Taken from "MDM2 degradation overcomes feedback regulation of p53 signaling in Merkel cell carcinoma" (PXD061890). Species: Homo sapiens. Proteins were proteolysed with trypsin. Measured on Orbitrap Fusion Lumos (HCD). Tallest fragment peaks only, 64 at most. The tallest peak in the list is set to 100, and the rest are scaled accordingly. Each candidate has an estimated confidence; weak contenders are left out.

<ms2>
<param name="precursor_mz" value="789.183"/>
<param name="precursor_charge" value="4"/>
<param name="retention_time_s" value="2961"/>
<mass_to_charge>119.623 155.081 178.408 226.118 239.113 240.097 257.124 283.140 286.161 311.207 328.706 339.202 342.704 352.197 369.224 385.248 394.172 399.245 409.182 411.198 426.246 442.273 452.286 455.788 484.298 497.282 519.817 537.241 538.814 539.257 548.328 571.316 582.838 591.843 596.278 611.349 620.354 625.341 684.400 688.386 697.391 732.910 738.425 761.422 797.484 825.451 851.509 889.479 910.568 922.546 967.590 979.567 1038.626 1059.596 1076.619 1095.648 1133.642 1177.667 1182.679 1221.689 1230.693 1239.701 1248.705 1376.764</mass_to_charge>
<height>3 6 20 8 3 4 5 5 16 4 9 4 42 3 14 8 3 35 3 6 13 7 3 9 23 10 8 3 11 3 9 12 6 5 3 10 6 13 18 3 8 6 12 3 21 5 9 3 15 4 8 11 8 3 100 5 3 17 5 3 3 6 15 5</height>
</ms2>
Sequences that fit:
1. [TMTpro]-HELLLGAGSGPGAGQQQATPGALLQAGPPR 99%
Matched intensity: 90%; Bonds covered: 26 of 29; Source protein: U5 small nuclear ribonucleoprotein 40 kDa protein (SNRNP40, Q96DI7); Species: Homo sapiens; Observed mass: 3152.703 Da; Residues whose order the peaks leave open: P11-G12, P28-R30
Identified fragments: 155.081 -> internal-GP; 226.118 -> internal-PGA; 257.124 -> internal-QQ; 283.140 -> internal-GPGA; 286.161 -> b2 2+; 339.202 -> internal-PGAL; 342.704 -> b3 2+; 352.197 -> y3-NH3; 369.224 -> y3; 399.245 -> b4 2+; 411.198 -> internal-PGAGQ; 426.246 -> y4; 442.273 -> b1; 452.286 -> internal-PGALL; 455.788 -> b5 2+; 484.298 -> b6 2+; 497.282 -> y5; 519.817 -> b7 2+; 538.814 -> y11 2+; 539.257 -> internal-PGAGQQ; 548.328 -> b8 2+; 571.316 -> b2; 582.838 -> b9-H2O 2+; 591.843 -> b9 2+; 611.349 -> b10-H2O 2+; 620.354 -> b10 2+; 625.341 -> y6; 684.400 -> b3; 688.386 -> b12-H2O 2+; 697.391 -> b12 2+; 732.910 -> b13 2+; 738.425 -> y7; 761.422 -> b14 2+; 797.484 -> b4; 825.451 -> b15 2+; 851.509 -> y8; 889.479 -> b16 2+; 910.568 -> b5; 922.546 -> y9; 967.590 -> b6; 979.567 -> y10; 1038.626 -> b7; 1059.596 -> y11-NH3; 1076.619 -> y11; 1095.648 -> b8; 1177.667 -> y12; 1182.679 -> b9; 1221.689 -> b10-H2O; 1230.693 -> y13-H2O; 1239.701 -> b10; 1248.705 -> y13; 1376.764 -> y14